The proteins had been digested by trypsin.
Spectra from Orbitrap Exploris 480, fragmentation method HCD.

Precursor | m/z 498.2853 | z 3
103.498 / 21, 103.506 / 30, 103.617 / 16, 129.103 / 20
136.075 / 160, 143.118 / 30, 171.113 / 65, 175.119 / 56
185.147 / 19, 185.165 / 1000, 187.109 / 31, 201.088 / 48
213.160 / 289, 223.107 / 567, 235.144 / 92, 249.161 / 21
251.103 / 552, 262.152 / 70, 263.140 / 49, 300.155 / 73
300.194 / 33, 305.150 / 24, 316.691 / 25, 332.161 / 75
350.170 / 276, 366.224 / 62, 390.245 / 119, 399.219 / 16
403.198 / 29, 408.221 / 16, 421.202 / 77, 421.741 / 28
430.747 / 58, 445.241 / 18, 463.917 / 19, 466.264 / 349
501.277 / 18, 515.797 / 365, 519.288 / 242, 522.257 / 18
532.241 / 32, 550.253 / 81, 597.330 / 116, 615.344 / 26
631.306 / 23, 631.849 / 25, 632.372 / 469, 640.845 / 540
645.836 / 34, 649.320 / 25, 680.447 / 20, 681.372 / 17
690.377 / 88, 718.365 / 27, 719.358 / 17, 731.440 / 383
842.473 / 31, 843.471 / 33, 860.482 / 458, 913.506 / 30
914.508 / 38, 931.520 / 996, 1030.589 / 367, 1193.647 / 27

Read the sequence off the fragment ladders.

Precursor (3+) at m/z 498.2853: neutral mass 1491.834 Da.

The y ions, taken from the C-terminus, build up from water plus a proton (19.018):
y1 175.119: +156.101 = R
y2 262.152: +87.033 = S
y3 390.245: +128.093 = K
y4 519.288: +129.043 = E
y5 632.372: +113.084 = L/I
y6 731.440: +99.068 = V
y7 860.482: +129.042 = E
y8 931.520: +71.038 = A
y9 1030.589: +99.069 = V
y10 1193.647: +163.058 = Y
Subtracting the last y ion from MH+: 299.19 = residues left unassigned

b series from the N-terminal end, starting value H+ (1.007):
b2 213.160: +212.153 = a gap that fits L/I + V (order open)
b3 300.194: +87.034 = S

Putting the steps together: (212.153 Da)SYVAEVLEKSR. This is not a full sequence. I and L are not distinguished.

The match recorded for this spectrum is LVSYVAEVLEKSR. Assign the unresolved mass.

LV accounts for the 212.153 gap (calc. 212.152).
The peptide's calculated mass is 1491.830 Da.

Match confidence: high, 99%
What each peak is:
136.075	Y immonium
143.118	internal VA-CO
171.113	internal VA
175.119	y1
185.165	a2
187.109	internal VS
201.088	internal AE
213.160	b2
223.107	internal SY-CO
235.144	internal YV-CO
251.103	internal SY
262.152	y2
263.140	internal YV
300.155	internal VAE
300.194	b3
316.691	y5^2
332.161	internal VSY-H2O
350.170	internal VSY
366.224	y6^2
390.245	y3
421.741	y7-H2O^2
430.747	y7^2
445.241	b4-H2O
466.264	y8^2
501.277	y4-H2O
515.797	y9^2
519.288	y4
597.330	y10^2
615.344	b6-H2O
632.372	y5
640.845	y11^2
681.372	y12-H2O^2
690.377	y12^2
731.440	y6
842.473	y7-H2O
843.471	y7-H2O 13C
860.482	y7
913.506	y8-H2O
931.520	y8
1030.589	y9
1193.647	y10